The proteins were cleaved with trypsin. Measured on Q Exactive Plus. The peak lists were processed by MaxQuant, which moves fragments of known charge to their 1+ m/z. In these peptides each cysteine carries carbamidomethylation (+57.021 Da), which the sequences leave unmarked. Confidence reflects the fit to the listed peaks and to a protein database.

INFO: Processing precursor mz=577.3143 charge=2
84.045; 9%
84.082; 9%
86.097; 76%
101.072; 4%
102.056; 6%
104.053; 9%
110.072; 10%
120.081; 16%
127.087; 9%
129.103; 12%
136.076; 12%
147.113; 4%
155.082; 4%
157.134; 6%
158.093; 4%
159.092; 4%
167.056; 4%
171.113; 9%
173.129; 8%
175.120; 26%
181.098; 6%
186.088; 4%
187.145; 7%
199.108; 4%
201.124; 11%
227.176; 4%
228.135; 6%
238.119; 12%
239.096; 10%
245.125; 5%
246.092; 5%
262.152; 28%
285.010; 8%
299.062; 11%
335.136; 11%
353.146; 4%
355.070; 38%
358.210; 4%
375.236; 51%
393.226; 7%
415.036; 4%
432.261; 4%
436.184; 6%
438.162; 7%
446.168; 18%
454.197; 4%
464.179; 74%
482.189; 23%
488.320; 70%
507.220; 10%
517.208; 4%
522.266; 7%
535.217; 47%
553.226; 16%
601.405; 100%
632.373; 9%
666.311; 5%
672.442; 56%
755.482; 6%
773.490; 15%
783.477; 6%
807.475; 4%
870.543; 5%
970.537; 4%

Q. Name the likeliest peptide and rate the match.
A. [-17.0265]-QDGPTALILSR
Estimated confidence: near certain, 99%

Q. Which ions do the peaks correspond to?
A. a1 (84.045), Imm-L/I (86.097), Imm-Q (101.072), internal-GP-CO (127.087), internal-GP (155.082), y1-NH3 (158.093), internal-PT-CO (171.113), internal-LS-CO (173.129), y1 (175.120), internal-PT-H2O (181.098), internal-PT (199.108), internal-LS (201.124), internal-LI (227.176), y2-NH3 (245.125), y2 (262.152), y3-NH3 (358.210), y3 (375.236), a5 (454.197), b5-H2O (464.179), b5 (482.189), y4 (488.320), b6-H2O (535.217), b6 (553.226), y5 (601.405), b7 (666.311), y6 (672.442), y7-H2O (755.482), y7 (773.490), y8 (870.543)